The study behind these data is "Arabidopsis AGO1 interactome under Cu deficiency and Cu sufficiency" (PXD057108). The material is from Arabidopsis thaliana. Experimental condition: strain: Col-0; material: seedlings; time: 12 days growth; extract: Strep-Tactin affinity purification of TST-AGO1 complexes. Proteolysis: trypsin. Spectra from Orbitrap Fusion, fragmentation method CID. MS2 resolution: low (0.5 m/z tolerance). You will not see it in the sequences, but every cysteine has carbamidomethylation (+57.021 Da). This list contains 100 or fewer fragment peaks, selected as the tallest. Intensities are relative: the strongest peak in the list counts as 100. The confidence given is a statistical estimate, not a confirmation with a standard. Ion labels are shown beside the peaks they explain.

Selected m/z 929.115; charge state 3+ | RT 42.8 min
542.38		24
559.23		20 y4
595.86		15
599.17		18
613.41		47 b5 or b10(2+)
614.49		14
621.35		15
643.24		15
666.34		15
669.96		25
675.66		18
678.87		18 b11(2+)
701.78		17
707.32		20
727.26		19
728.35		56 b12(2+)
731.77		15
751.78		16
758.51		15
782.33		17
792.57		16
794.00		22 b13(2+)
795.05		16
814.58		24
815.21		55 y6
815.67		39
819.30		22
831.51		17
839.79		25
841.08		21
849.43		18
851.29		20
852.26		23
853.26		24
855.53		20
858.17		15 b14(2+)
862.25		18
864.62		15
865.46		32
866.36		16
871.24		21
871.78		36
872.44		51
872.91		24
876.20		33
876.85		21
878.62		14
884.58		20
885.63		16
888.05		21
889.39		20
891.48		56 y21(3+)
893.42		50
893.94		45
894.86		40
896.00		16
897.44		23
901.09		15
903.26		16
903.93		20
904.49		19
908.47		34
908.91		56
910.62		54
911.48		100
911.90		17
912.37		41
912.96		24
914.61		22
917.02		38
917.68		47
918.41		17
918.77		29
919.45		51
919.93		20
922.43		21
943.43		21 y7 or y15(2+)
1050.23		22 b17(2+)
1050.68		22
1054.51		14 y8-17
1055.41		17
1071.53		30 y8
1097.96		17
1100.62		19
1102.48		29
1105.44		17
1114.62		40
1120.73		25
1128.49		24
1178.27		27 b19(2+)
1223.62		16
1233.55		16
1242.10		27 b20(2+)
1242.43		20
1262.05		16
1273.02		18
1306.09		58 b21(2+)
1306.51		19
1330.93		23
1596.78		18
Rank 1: LQQQDMREPVMVMQQQQQQQQR
Assignment confidence: 99%
Modified residues: none
Formula: C112H189N39O38S3
Calculated mass: 2784.3218 Da
Explained intensity: 19%
Precursor neutral mass: 2784.323 Da